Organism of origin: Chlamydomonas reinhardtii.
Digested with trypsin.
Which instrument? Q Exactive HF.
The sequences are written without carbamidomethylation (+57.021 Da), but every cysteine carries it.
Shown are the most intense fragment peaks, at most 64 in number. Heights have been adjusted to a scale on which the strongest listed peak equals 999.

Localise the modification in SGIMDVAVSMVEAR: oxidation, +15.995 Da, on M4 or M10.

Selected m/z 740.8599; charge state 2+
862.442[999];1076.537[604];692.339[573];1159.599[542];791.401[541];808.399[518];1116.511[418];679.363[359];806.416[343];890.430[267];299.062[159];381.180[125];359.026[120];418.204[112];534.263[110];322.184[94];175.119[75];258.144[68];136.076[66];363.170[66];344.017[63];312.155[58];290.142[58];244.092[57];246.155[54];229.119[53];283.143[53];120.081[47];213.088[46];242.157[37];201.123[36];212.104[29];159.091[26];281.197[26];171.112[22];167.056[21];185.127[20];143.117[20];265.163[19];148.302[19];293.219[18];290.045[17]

The site turns out to be M4: SGIM[Oxidation]DVAVSMVEAR. y6 at 692.339, y8 at 862.442 and y10 at 1076.537 can be matched with the modification on M4, but not with it on M10.

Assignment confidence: 0.99
Matched peaks: 862.442 = y8; 1076.537 = y10; 692.339 = y6; 791.401 = y7; 175.119 = y1; 258.144 = b3; 246.155 = y2; 229.119 = internal VE; 201.123 = internal VE-CO; 171.112 = internal GI; 143.117 = internal GI-CO